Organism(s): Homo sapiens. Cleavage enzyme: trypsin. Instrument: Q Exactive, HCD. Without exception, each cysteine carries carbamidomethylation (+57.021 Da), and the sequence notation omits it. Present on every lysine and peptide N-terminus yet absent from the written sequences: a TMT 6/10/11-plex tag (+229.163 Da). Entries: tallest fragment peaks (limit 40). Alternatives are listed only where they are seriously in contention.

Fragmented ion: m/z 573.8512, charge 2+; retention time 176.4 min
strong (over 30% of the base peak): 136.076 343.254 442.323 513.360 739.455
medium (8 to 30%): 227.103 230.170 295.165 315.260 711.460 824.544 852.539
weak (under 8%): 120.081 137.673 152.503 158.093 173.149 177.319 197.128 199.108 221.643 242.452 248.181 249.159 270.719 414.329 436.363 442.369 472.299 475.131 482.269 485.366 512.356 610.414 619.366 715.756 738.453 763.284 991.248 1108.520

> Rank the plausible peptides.
IVAPELYI, very high, 98%

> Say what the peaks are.
136.076 (imm Y); 739.455 (b5); 513.360 (b3); 442.323 (b2); 343.254 (b1); 230.170 (tag ion); 711.460 (a5); 852.539 (b6); 315.260 (a1); 295.165 (y2); 824.544 (a6); 227.103 (internal-PE); 414.329 (a2); 485.366 (a3); 610.414 (b4); 199.108 (internal-PE-CO)

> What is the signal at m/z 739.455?
The ion b5 gives the peak at m/z 739.455; it corresponds to the first 5 residues (IVAPE), charge 1+.

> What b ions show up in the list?
b1, b2, b3, b4, b5 and b6.

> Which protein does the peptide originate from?
Electron transfer flavoprotein subunit alpha, mitochondrial (ETFA, P13804), residues 269 to 276.